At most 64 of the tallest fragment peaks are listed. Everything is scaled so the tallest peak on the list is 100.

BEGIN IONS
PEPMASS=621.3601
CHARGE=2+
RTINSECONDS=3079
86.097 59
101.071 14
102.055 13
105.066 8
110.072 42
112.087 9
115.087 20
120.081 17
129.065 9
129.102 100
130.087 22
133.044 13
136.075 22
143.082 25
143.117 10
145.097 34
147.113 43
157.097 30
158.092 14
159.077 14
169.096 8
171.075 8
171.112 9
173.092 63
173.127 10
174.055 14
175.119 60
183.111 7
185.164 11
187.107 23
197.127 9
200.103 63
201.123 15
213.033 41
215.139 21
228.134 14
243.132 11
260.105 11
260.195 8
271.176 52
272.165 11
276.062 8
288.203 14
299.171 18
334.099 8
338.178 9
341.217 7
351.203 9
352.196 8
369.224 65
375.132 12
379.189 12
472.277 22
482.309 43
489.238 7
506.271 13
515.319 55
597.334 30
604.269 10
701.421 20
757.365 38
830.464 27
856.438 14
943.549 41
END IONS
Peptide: AAGVLEK(+58.01)PATVK (prob. 0.75)
Peak annotations: y1-18 129.102, b3 200.103, Imm-L/I 86.097, y5 515.319, a4 271.176, y1 147.113, y8 943.549, y7 830.464, b2 143.082, y8^2 472.277, y1-17 130.087, a2 115.087, y6 701.421, b4 299.171, int. AGV 228.134, Imm-E 102.055, int. AGVL 341.217

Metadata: Organisms in this study: Caenorhabditis elegans and Homo sapiens. Enzyme: trypsin. Instrument and fragmentation method: Q Exactive HF, HCD.